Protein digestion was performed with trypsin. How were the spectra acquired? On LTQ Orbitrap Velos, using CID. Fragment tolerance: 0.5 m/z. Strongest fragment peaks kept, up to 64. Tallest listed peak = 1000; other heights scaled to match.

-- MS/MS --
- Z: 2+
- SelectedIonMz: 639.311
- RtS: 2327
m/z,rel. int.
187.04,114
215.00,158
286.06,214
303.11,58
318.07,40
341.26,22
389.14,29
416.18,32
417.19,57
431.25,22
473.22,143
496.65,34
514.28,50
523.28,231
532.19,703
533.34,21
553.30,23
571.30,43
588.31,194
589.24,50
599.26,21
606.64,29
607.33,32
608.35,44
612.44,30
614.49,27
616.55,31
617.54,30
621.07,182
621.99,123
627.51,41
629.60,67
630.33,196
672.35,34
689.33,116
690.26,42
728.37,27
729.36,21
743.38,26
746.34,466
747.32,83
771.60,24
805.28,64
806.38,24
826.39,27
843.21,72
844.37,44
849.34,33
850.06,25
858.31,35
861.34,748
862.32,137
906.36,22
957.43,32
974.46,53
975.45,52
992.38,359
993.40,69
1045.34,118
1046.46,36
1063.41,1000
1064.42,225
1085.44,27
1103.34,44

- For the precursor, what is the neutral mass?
  The expression (m/z − 1.00728) × 2 evaluates to 1276.607 Da.

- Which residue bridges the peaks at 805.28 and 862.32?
  Taking the difference yields 57.04, in agreement with glycine (G), residue mass 57.02.

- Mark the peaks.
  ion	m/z
y2 +QR	303.11
y3 +L	416.18
y4 +G	473.22
y5 +D	588.31
y6 +T	689.33
y7 +G	746.34
y8 +D	861.34
y8^2	431.25
y9 +M	992.38
y9^2	496.65
y10 +A	1063.41
b2 +TI	215.00
b4 +AM	417.19
b5 +D	532.19
b7 +GT	690.26
b8 +D	805.28
b9 +G	862.32
y7-18	728.37
y9-18	974.46
y10-18	1045.34
y10-18^2	523.28
b5-18	514.28
b10-18	957.43
b11-18	1085.44
a2	187.04
a4	389.14
b3 or y2-17	286.06
precursor-18^2	630.33
b5 M+1	533.34
y7 M+1	747.32
b8 M+1	806.38
y9 M+1	993.40
y10 M+1	1064.42

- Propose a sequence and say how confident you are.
  TIAMDGTDGLQR (confidence 0.99)

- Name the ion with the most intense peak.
  The annotation at m/z 1063.41 is y10, which stands for the last 10 residues (AMDGTDGLQR), charge 1+.

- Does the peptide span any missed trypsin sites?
  None were missed.